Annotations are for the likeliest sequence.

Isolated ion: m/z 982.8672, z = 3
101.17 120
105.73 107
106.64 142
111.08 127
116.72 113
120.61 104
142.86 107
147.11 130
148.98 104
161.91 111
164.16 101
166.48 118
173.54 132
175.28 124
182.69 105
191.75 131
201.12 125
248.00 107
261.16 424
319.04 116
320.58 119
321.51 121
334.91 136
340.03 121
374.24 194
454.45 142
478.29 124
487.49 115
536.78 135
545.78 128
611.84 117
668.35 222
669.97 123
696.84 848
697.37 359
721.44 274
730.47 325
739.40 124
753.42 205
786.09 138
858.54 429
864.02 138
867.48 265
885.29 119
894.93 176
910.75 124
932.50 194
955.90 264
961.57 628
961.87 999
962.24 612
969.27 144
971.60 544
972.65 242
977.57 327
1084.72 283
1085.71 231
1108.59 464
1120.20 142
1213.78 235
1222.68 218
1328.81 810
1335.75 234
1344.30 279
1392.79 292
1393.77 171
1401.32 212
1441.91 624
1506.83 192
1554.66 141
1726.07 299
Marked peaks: 147.11 = y1 +K, 730.47 = y6, 971.60 = y8 +LQ, 721.44 = y12^2, 261.16 = b2 +LF, 374.24 = b3 +I, 668.35 = b12^2, 696.84 = b13^2 +G, 961.57 = y17-18^2, 545.78 = b10-18^2
First choice: LFIRSM(ox)GEGTINGLLDELLQTRVLNK
Probability correct: 90%
Modifications: oxidation on M6; Elemental formula: C129H220N36O40S; Calculated monoisotopic mass: 2945.6008 Da; Mass error: -7.1 ppm; Matched intensity: 22%; Observed mass: 2945.580 Da

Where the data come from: The sample is from Homo sapiens. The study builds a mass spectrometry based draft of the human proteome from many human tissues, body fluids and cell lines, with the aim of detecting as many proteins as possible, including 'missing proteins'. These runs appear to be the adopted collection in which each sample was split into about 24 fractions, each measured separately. Proteolytic enzyme: trypsin. Fragmentation: HCD.